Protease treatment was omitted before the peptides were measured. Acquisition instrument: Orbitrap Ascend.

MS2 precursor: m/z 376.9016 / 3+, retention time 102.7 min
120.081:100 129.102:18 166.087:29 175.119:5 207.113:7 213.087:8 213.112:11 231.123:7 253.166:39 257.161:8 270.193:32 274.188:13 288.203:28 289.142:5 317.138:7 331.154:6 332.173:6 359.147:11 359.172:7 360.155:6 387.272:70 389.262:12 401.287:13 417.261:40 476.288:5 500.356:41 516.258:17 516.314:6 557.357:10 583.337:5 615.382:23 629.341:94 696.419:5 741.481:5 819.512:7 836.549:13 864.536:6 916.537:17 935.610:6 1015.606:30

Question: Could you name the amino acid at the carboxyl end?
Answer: Residue: valine (V).

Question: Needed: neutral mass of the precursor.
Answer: Neutral mass = 3 × (m/z − 1.00728) = 1127.683 Da.

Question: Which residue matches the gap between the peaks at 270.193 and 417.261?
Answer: Observed difference: 147.068. Matching residue: phenylalanine (F). Residue mass: 147.068.

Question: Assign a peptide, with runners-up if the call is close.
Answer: IRFPDILRV
Estimated confidence: 99%

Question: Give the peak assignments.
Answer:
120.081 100 immonium F
129.102 18 none
166.087 29 none
175.119 5 none
207.113 7 none
213.087 8 internal PD
213.112 11 none
231.123 7 none
253.166 39 b2-NH3
257.161 8 y2-NH3
270.193 32 b2
274.188 13 y2
288.203 28 none
289.142 5 none
317.138 7 none
331.154 6 none
332.173 6 none
359.147 11 none
359.172 7 none
360.155 6 internal FPD
387.272 70 y3
389.262 12 none
401.287 13 none
417.261 40 b3
476.288 5 none
500.356 41 y4
516.258 17 internal RFPD
516.314 6 none
557.357 10 none
583.337 5 none
615.382 23 y5
629.341 94 b5
696.419 5 none
741.481 5 none
819.512 7 none
836.549 13 none
864.536 6 none
916.537 17 none
935.610 6 none
1015.606 30 y8

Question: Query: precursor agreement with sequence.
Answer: Taking 376.9011 as the calculated m/z, the error equals +1.3 ppm.

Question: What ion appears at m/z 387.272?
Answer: m/z 387.272 = y3; the last 3 residues (LRV), charge 1+.

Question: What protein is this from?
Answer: E3 ubiquitin-protein ligase RNF139 (RNF139, Q8WU17), residues 232 to 240.